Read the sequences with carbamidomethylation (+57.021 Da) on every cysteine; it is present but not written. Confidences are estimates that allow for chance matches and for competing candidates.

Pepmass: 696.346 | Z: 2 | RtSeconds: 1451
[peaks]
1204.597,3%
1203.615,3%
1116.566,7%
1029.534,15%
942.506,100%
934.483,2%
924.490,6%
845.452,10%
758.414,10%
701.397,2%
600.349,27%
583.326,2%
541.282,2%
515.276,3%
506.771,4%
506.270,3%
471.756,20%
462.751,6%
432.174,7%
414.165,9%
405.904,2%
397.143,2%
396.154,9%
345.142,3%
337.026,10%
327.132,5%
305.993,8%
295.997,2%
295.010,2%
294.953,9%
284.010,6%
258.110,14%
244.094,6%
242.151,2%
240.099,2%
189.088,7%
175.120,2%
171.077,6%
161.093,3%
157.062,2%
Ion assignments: a2 at 161.093 | b2-H2O at 171.077 | y1 at 175.120 | b2 at 189.088 | b3-H2O at 258.110 | b4-H2O at 345.142 | b5-H2O at 432.174 | y9-H2O^2+ at 462.751 | y9^2+ at 471.756 | y10-H2O^2+ at 506.270 | y10-H2O^2+ M+1 at 506.771 | y10^2+ at 515.276 | y5-NH3 at 583.326 | y5 at 600.349 | y6 at 701.397 | y7 at 758.414 | y8 at 845.452 | y9-H2O at 924.490 | y9 at 942.506 | y10 at 1029.534 | y11 at 1116.566
Ranked matches:
1. STSSSPSGTPTNLR (0.99)
Modifications: none
Intensity explained: 75%
Organism: Homo sapiens
Measured neutral mass: 1390.677 Da
Residues whose order the peaks leave open: S1-T2, P10-L13

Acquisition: The sample is from Homo sapiens. Fragmentation = HCD.